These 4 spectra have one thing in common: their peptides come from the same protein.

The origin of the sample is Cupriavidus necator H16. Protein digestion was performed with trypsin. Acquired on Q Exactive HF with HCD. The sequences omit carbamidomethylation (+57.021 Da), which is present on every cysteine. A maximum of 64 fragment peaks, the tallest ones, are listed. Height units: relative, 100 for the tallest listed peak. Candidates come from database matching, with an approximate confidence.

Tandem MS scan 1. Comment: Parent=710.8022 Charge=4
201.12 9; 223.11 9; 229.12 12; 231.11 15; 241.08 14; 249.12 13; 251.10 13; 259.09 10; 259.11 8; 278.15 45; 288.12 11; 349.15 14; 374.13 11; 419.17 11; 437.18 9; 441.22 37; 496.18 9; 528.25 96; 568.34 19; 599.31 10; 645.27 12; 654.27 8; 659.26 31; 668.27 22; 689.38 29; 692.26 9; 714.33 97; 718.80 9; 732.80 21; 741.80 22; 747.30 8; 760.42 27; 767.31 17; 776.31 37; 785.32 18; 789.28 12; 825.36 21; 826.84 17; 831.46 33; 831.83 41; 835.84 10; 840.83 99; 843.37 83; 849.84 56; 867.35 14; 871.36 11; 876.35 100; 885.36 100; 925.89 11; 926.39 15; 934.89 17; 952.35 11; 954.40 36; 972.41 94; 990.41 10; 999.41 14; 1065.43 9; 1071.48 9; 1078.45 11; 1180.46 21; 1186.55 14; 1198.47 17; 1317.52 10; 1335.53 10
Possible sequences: {"EFDYHDYLDHFSEAVEEWSYMK": "99%"}
Fragment ions:
| m/z | ion |
|---|---|
| 278.15 | y2 |
| 441.22 | y3 |
| 528.25 | y4 |
| 714.33 | y5 |
| 843.37 | y6 |
| 972.41 | y7 |
| 1071.48 | y8 |
| 692.26 | b5 |
| 1198.47 | b9 |
| 1335.53 | b10 |
| 668.27 | b10++ |
| 741.80 | b11++ |
| 785.32 | b12++ |
| 849.84 | b13++ |
| 885.36 | b14++ |
| 934.89 | b15++ |
| 999.41 | b16++ |
| 349.15 | y5-NH3++ |
| 825.36 | y6-H2O |
| 954.40 | y7-H2O |
| 259.11 | b2-H2O |
| 374.13 | b3-H2O |
| 789.28 | b6-H2O |
| 952.35 | b7-H2O |
| 1065.43 | b8-H2O |
| 1180.46 | b9-H2O |
| 1317.52 | b10-H2O |
| 659.26 | b10-H2O++ |
| 732.80 | b11-H2O++ |
| 776.31 | b12-H2O++ |
| 840.83 | b13-H2O++ |
| 876.35 | b14-H2O++ |
| 925.89 | b15-H2O++ |
| 990.41 | b16-H2O++ |
| 249.12 | a2 |
| 201.12 | internal LD-CO |
| 223.11 | internal SY-CO |
| 229.12 | internal LD |
| 241.08 | internal EE-H2O |
| 251.10 | internal SY |
| 259.09 | internal EE |
| 288.12 | internal SEA |
| 419.17 | internal WSY-H2O |
| 437.18 | internal WSY |
| 926.39 | b15-H2O++ isotope |

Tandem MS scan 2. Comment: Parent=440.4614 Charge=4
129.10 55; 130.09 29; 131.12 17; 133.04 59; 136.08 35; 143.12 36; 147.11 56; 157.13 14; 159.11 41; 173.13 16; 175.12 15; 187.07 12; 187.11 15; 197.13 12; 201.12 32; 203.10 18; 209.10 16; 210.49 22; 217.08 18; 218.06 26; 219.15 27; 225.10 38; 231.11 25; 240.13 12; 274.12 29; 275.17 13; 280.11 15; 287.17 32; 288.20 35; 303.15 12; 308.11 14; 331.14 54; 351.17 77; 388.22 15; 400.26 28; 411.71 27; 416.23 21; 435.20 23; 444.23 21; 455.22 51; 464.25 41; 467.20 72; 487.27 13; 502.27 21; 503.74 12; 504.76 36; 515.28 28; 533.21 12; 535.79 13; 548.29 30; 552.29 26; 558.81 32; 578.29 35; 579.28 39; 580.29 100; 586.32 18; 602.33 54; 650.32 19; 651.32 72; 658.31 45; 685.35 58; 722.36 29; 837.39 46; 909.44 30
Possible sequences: {"ICGICFVSHHLCGAK": "99%"}
Fragment ions:
| m/z | ion |
|---|---|
| 147.11 | y1 |
| 275.17 | y3 |
| 435.20 | y4 |
| 548.29 | y5 |
| 685.35 | y6 |
| 411.71 | y7++ |
| 909.44 | y8 |
| 455.22 | y8++ |
| 504.76 | y9++ |
| 578.29 | y10++ |
| 658.31 | y11++ |
| 274.12 | b2 |
| 331.14 | b3 |
| 444.23 | b4 |
| 129.10 | y1-H2O |
| 130.09 | y1-NH3 |
| 201.12 | y2-NH3 |
| 303.15 | a3 |
| 416.23 | a4 |
| 133.04 | Imm-C(cam) |
Likely interfering peptide: EFAHIAADLGM[+15.9949]K, charge 3, m/z 440.22; its peaks: y3 351.17, y4 464.25, y5 579.28, y6 650.32

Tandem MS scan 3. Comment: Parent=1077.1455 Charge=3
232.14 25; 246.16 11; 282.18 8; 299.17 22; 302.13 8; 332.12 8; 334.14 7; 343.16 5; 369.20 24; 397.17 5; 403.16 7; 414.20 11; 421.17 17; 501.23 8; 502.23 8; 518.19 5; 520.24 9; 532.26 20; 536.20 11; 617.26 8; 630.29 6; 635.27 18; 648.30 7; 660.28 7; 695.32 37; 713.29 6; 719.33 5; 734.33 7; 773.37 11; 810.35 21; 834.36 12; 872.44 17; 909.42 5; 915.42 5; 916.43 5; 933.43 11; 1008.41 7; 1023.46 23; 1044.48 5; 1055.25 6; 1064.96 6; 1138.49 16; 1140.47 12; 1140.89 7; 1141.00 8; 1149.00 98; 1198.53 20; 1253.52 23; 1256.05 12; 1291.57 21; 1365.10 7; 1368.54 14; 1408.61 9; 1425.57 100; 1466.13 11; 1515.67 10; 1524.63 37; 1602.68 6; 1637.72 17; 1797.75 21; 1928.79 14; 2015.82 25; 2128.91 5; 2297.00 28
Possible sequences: {"AQVDSFADVPALSMCLVGDDDNVDYYHGR": "99%"}
Fragment ions:
| m/z | ion |
|---|---|
| 232.14 | y2 |
| 369.20 | y3 |
| 532.26 | y4 |
| 695.32 | y5 |
| 810.35 | y6 |
| 909.42 | y7 |
| 1023.46 | y8 |
| 1138.49 | y9 |
| 1253.52 | y10 |
| 1368.54 | y11 |
| 1425.57 | y12 |
| 713.29 | y12++ |
| 1524.63 | y13 |
| 1637.72 | y14 |
| 1797.75 | y15 |
| 1928.79 | y16 |
| 2015.82 | y17 |
| 1008.41 | y17++ |
| 2128.91 | y18 |
| 1064.96 | y18++ |
| 2297.00 | y20 |
| 1149.00 | y20++ |
| 1198.53 | y21++ |
| 1256.05 | y22++ |
| 1291.57 | y23++ |
| 1365.10 | y24++ |
| 1408.61 | y25++ |
| 1466.13 | y26++ |
| 1515.67 | y27++ |
| 299.17 | b3 |
| 414.20 | b4 |
| 501.23 | b5 |
| 648.30 | b6 |
| 719.33 | b7 |
| 834.36 | b8 |
| 933.43 | b9 |
| 397.17 | b4-NH3 |
| 630.29 | b6-H2O |
| 915.42 | b9-H2O |
| 282.18 | internal PAL |
| 302.13 | internal VDS |
| 334.14 | internal FAD |
| 343.16 | internal QVD |
| 421.17 | internal DSFA |
| 660.28 | internal PALSMC |
| 916.43 | b9-H2O isotope |

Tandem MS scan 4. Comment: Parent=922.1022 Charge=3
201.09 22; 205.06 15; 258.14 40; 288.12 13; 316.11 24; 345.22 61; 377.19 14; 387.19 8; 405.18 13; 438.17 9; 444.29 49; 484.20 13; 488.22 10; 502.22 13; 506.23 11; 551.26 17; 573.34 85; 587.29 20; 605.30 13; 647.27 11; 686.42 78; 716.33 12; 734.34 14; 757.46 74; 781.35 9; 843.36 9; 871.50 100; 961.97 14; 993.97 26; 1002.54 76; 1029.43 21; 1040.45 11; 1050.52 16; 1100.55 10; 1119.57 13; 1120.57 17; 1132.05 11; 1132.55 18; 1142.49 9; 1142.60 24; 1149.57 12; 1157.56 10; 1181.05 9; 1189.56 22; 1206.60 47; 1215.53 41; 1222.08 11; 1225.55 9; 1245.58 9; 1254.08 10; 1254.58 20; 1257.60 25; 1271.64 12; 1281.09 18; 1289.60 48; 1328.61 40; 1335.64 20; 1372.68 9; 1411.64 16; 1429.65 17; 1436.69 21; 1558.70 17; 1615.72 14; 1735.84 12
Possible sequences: {"SVAEDYLGGHGEITEGM[+15.9949]MNAIEVGIR": "95%"}
Fragment ions:
| m/z | ion |
|---|---|
| 345.22 | y3 |
| 444.29 | y4 |
| 573.34 | y5 |
| 686.42 | y6 |
| 757.46 | y7 |
| 871.50 | y8 |
| 1002.54 | y9 |
| 1149.57 | y10 |
| 1206.60 | y11 |
| 1335.64 | y12 |
| 1436.69 | y13 |
| 1735.84 | y16 |
| 993.97 | y19++ |
| 1050.52 | y20++ |
| 1132.05 | y21++ |
| 1189.56 | y22++ |
| 1254.08 | y23++ |
| 1289.60 | y24++ |
| 258.14 | b3 |
| 387.19 | b4 |
| 502.22 | b5 |
| 1215.53 | b12 |
| 1328.61 | b13 |
| 1558.70 | b15 |
| 1615.72 | b16 |
| 1132.55 | y10-NH3 |
| 1142.60 | y11-CH4SO |
| 1271.64 | y12-CH4SO |
| 1372.68 | y13-CH4SO |
| 961.97 | y19-CH4SO++ |
| 1157.56 | y22-CH4SO++ |
| 1181.05 | y22-NH3++ |
| 1222.08 | y23-CH4SO++ |
| 1245.58 | y23-NH3++ |
| 1257.60 | y24-CH4SO++ |
| 1281.09 | y24-NH3++ |
| 484.20 | b5-H2O |
| 647.27 | b6-H2O |
| 506.23 | b10-H2O++ |
| 1411.64 | b14-H2O |
| 201.09 | internal AE |
| 205.06 | internal GM[+15.9949] |
| 288.12 | internal TEG |
| 316.11 | internal AED |
| 1254.58 | y23++ isotope |

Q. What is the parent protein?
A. NAD-reducing hydrogenase HoxS subunit beta (hoxH, P22320).

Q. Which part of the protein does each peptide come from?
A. ICGICFVSHHLCGAK (61-75), AQVDSFADVPALSMCLVGDDDNVDYYHGR (224-252), EFDYHDYLDHFSEAVEEWSYMK (265-286), SVAEDYLGGHGEITEGMMNAIEVGIR (428-453).

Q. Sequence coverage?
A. The peptides cover 92 of the 488 residues, i.e. 19%.